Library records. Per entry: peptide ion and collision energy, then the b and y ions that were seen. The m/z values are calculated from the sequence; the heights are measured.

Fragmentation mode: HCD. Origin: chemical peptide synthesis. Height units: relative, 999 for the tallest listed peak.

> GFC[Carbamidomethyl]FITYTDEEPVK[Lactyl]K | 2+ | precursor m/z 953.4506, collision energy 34
147.1128|60 <y1+> / 205.0972|150 <b2+> / 347.2289|486 <y2+> / 365.1278|262 <b3+> / 446.2973|49 <y3+> / 512.1962|21 <b4+> / 543.3501|999 <y4+> / 672.3926|101 <y5+> / 801.4352|117 <y6+> / 916.4622|122 <y7+>
1017.5099|289 <y8+> / 1180.5732|229 <y9+> / 1281.6208|463 <y10+> / 1394.7050|149 <y11+> / 1541.7733|61 <y12+>

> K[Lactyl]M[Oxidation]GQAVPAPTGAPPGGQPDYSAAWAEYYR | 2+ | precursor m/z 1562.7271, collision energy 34
175.1190|791 <y1+> / 338.1823|312 <y2+> / 348.1588|732 <b2+> / 501.2456|650 <y3+> / 533.2388|712 <b4+> / 604.2759|841 <b5+> / 630.2882|389 <y4+> / 701.3253|468 <y5+> / 703.3444|975 <b6+> / 871.4342|331 <b8+>
887.4046|410 <y6+> / 958.4418|441 <y7+> / 964.4341|844 <y17++> / 999.9527|199 <y18++> / 1116.5109|366 <y9+> / 1279.5742|999 <y10+> / 1491.6539|762 <y12+> / 1927.8610|645 <y17+>

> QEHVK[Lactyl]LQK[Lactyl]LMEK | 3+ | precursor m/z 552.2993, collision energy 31
147.1128|999 <y1+> / 204.1016|33 <y3++> / 258.1085|245 <b2+> / 276.1554|565 <y2+> / 347.6796|144 <b5++> / 360.7017|172 <y5++> / 395.1674|268 <b3+> / 407.1959|601 <y3+> / 494.2358|463 <b4+> / 520.2800|414 <y4+>
568.3090|26 <b8++> / 624.8510|25 <b9++> / 690.3712|503 <b10++> / 694.3519|436 <b5+> / 720.3961|830 <y5+> / 807.4359|167 <b6+> / 848.4546|294 <y6+> / 935.4945|211 <b7+> / 961.5387|151 <y7+> / 1161.6548|60 <y8+>
1260.7231|10 <y9+>

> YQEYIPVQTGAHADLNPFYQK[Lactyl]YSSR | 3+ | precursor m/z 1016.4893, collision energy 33
175.1190|190 <y1+> / 292.1292|615 <b2+> / 349.1830|75 <y3+> / 421.1718|689 <b3+> / 512.2463|103 <y4+> / 584.2351|205 <b4+> / 697.3192|52 <b5+> / 712.3624|130 <y5+> / 840.4210|146 <y6+> / 899.4314|49 <y14++>
963.4607|53 <y16++> / 1003.4843|182 <y7+> / 1013.9845|51 <y17++> / 1078.0138|65 <y18++> / 1104.5234|178 <b19++> / 1168.5527|60 <b20++> / 1176.0743|999 <y20++> / 1232.6165|149 <y21++> / 1247.6055|573 <y9+> / 1250.6052|130 <b11+>
1361.6484|246 <y10+> / 1378.6694|85 <y23++> / 1474.7325|149 <y11+> / 1589.7594|218 <y12+> / 1660.7965|181 <y13+> / 1797.8555|124 <y14+>

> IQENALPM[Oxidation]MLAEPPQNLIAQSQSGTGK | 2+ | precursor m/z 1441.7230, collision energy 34
147.1128|133 <y1+> / 242.1499|153 <b2+> / 362.2034|244 <y4+> / 556.2725|194 <b5+> / 669.3566|236 <b6+> / 1525.7969|999 <y15+>

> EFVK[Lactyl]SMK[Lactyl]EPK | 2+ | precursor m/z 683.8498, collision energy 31
147.1128|308 <y1+> / 244.1656|740 <y2+> / 277.1183|698 <b2+> / 373.2082|257 <y3+> / 376.1867|31 <b3+> / 545.7943|84 <y8++> / 562.2706|13 <b8++> / 573.3243|137 <y4+> / 576.3028|17 <b4+> / 619.3285|150 <y9++>
663.3348|84 <b5+> / 704.3647|230 <y5+> / 791.3968|999 <y6+> / 991.5129|759 <y7+> / 1090.5813|142 <y8+>

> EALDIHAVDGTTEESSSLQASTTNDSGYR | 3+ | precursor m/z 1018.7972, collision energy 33
175.1190|216 <y1+> / 201.0870|120 <b2+> / 482.2358|445 <y4+> / 597.2627|103 <y5+> / 679.3409|107 <b6+> / 711.3057|196 <y6+> / 741.3414|88 <b14++> / 750.3781|190 <b7+> / 784.8574|75 <b15++> / 812.3533|275 <y7+>
849.4465|171 <b8+> / 913.4010|424 <y8+> / 964.4734|130 <b9+> / 1000.4330|999 <y9+> / 1071.4701|735 <y10+> / 1122.5426|127 <b11+> / 1199.5287|623 <y11+> / 1312.6128|138 <y12+> / 1313.5968|84 <y25++> / 1352.6328|82 <b13+>
1481.6754|103 <b14+>

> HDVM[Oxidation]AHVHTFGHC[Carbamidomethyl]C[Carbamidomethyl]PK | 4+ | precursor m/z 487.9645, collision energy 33
147.1128|172 <y1+> / 244.1656|999 <y2+> / 253.0931|892 <b2+> / 352.1616|292 <b3+> / 354.1501|553 <b6++> / 472.2138|539 <b8++> / 499.1969|176 <b4+> / 522.7376|131 <b9++> / 570.2341|265 <b5+> / 624.7826|92 <b11++>
707.2930|122 <b6+> / 806.3614|273 <b7+>

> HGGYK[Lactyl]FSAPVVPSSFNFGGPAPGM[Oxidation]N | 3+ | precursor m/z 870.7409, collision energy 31
133.0608|49 <y1+> / 195.0876|36 <b2+> / 280.0962|162 <y2+> / 337.1176|85 <y3+> / 381.6821|26 <b6++> / 415.1725|21 <b4+> / 434.1704|999 <y4+> / 460.7167|29 <b8++> / 505.2075|17 <y5+> / 509.2431|8 <b9++>
602.2603|76 <y6+> / 608.3115|30 <b11++> / 615.2885|170 <b5+> / 656.8379|9 <b12++> / 659.2817|33 <y7+> / 700.3539|255 <b13++> / 716.3032|29 <y8+> / 762.3569|141 <b6+> / 849.3890|27 <b7+> / 863.3716|3 <y9+>
874.4255|15 <b16++> / 920.4261|430 <b8+> / 976.4705|31 <b18++> / 977.4146|11 <y10+> / 1017.4789|34 <b9+> / 1116.5472|361 <b10+> / 1124.4829|48 <y11+> / 1166.0632|12 <b23++> / 1211.5150|3 <y12+> / 1215.6157|540 <b11+>
1239.5809|16 <b24++> / 1395.5997|46 <y14+> / 1399.7004|8 <b13+>

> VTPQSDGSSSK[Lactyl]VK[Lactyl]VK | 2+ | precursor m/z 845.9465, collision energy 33
147.1128|264 <y1+> / 246.1812|291 <y2+> / 446.2973|663 <y3+> / 545.3657|209 <y4+> / 745.8885|905 <y13++> / 919.5459|211 <y7+> / 1006.5779|217 <y8+> / 1063.5994|460 <y9+> / 1178.6263|309 <y10+> / 1265.6583|999 <y11+>
1490.7697|258 <y13+>

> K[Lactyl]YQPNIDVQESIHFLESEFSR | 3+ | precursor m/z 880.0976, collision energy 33
175.1190|432 <y1+> / 364.1867|833 <b2+> / 409.2194|145 <y3+> / 492.2453|793 <b3+> / 576.2776|143 <y9++> / 625.2940|439 <y5+> / 676.3357|130 <y11++> / 740.8570|102 <y12++> / 754.3366|300 <y6+> / 804.8863|96 <y13++>
854.4205|231 <y14++> / 867.4207|451 <y7+> / 911.9340|323 <y15++> / 968.4760|165 <y16++> / 1014.4891|799 <y8+> / 1025.4974|176 <y17++> / 1074.0238|786 <y18++> / 1151.5480|999 <y9+> / 1264.6321|151 <y10+> / 1351.6641|426 <y11+>
1480.7067|274 <y12+> / 1608.7653|330 <y13+> / 1707.8336|167 <y14+>

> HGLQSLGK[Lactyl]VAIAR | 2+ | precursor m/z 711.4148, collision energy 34
175.1190|463 <y1+> / 195.0876|999 <b2+> / 246.1561|92 <y2+> / 308.1717|366 <b3+> / 347.1876|22 <b7++> / 359.2401|62 <y3+> / 430.2773|142 <y4+> / 436.2303|248 <b4+> / 523.2623|102 <b5+> / 529.3456|118 <y5+>
636.3464|51 <b6+> / 729.4617|83 <y6+> / 786.4832|470 <y7+> / 893.4839|95 <b8+> / 899.5673|263 <y8+> / 986.5993|677 <y9+> / 992.5524|57 <b9+> / 1063.5895|104 <b10+> / 1114.6578|595 <y10+> / 1227.7419|564 <y11+>
1284.7634|996 <y12+>

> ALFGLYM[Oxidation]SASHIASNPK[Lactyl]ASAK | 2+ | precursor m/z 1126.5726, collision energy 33
147.1128|282 <y1+> / 185.1284|142 <b2+> / 218.1499|167 <y2+> / 305.1819|508 <y3+> / 376.2191|496 <y4+> / 389.2183|608 <b4+> / 502.3024|231 <b5+> / 576.3351|107 <y5+> / 665.3657|121 <b6+> / 673.3879|999 <y6+>
787.4308|285 <y7+> / 794.3934|181 <y15++> / 874.4629|285 <y8+> / 945.5000|614 <y9+> / 1058.5841|310 <y10+> / 1195.6429|295 <y11+> / 1282.6750|277 <y12+> / 1307.6453|212 <b12+> / 1353.7122|142 <y13+> / 1440.7441|177 <y14+>
1579.7573|143 <b15+>